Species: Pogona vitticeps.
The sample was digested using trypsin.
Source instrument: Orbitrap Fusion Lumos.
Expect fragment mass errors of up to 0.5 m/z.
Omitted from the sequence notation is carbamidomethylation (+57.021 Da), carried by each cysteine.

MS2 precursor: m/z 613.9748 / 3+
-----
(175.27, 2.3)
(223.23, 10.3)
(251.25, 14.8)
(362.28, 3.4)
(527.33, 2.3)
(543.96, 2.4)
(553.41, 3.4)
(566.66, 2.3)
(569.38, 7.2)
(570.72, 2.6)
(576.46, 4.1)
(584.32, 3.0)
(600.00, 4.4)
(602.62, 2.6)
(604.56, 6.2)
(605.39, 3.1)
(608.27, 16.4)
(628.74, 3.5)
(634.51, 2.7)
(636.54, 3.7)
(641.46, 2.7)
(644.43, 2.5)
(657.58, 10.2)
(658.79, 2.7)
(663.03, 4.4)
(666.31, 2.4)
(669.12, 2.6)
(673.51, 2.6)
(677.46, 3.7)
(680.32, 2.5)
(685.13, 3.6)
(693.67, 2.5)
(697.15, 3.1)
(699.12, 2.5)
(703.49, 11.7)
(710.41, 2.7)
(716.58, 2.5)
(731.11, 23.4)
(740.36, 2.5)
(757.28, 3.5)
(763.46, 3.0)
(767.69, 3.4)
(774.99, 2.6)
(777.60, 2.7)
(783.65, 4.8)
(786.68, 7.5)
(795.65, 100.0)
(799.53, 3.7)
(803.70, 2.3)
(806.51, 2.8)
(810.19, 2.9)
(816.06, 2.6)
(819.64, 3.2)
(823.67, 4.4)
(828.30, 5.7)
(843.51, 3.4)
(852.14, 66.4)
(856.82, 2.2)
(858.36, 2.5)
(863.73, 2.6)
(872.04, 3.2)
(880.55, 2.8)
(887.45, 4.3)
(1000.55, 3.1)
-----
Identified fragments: y(7) (703.49); y(13)^2+ (657.58); y(14)^2+ +F (731.11); y(15)^2+ +E (795.65); y(16)^2+ +L (852.14); b(2) +HL (251.25); b(4) +EF (527.33); b(5) +G (584.32); a(2) (223.23); parent-18^3+ (608.27)
Sequence: HLEFGGPRQDSPTGSVR, probability 99%
Modifications: none
Elemental formula: C78H122N26O26
Monoisotopic mass: 1838.9024 Da
Cleavages seen: 6 of 16
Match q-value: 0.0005
From protein: Synemin (SYNM, A0ABM5EWV9)
Location: 1426-1442
Species: Pogona vitticeps
Measured neutral mass: 1838.903 Da
Order taken from the database: G6-D10, S11-R17